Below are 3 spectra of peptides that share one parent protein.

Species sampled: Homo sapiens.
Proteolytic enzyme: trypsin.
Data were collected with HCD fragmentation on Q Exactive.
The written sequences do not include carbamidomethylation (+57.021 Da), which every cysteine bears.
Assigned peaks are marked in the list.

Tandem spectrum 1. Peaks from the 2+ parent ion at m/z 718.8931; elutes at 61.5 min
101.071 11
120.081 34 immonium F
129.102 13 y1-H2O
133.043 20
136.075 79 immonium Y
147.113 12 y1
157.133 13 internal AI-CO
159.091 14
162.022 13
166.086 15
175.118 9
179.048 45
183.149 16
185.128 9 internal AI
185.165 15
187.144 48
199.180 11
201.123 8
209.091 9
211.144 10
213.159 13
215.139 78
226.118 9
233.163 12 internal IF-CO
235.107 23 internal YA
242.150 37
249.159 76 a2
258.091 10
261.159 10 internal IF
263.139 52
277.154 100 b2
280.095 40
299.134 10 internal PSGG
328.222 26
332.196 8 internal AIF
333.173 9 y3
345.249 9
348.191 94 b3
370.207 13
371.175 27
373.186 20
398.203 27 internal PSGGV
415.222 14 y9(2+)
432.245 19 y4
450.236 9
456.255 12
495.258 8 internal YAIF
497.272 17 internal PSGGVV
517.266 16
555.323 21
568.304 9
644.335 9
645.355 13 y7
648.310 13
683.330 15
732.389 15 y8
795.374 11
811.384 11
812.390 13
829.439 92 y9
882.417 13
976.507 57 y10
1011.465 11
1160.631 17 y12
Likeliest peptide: IYAIFPSGGVVADK
Confidence in the match: 99%

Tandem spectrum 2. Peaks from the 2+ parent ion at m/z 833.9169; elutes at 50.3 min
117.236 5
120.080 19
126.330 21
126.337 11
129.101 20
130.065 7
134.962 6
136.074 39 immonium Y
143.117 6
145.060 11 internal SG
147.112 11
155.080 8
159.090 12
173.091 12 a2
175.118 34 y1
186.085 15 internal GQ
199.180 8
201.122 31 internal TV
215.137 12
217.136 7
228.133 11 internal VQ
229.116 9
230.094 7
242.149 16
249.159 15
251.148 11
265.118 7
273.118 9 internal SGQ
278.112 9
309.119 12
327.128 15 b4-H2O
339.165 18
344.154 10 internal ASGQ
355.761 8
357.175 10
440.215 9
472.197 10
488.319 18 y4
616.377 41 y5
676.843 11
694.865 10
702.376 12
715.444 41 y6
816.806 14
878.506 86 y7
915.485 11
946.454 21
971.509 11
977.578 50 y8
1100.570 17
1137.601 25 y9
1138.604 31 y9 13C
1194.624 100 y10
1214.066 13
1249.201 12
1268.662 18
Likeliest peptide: EASGQGCVYVQTVLR
Confidence in the match: 99%

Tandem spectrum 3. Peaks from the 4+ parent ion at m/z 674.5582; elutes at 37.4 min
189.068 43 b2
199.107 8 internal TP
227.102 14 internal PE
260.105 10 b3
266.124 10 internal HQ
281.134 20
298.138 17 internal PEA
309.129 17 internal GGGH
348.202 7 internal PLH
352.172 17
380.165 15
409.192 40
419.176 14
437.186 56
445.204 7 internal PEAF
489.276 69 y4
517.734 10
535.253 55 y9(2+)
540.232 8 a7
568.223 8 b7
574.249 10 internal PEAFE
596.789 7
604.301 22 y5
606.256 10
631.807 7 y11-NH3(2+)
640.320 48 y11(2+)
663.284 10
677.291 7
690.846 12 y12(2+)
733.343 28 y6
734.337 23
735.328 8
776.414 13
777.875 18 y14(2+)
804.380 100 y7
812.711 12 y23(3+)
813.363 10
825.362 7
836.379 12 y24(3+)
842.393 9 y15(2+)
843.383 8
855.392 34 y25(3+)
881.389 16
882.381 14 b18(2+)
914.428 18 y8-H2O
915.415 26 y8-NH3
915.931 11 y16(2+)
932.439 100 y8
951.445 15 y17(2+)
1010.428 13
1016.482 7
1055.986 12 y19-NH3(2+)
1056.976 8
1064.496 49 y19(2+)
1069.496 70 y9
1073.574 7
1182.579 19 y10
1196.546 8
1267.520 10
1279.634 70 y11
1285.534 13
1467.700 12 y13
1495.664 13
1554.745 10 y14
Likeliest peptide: MGAGGGHPEAFESSTPLHQAEDSQVR
Confidence in the match: 99%

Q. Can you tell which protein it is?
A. Alpha-2-macroglobulin-like protein 1 (A2ML1, A8K2U0).

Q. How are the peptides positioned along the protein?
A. IYAIFPSGGVVADK (536-549), MGAGGGHPEAFESSTPLHQAEDSQVR (705-730), EASGQGCVYVQTVLR (1301-1315).

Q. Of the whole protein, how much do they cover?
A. 4% coverage, from 55 of 1454 residues.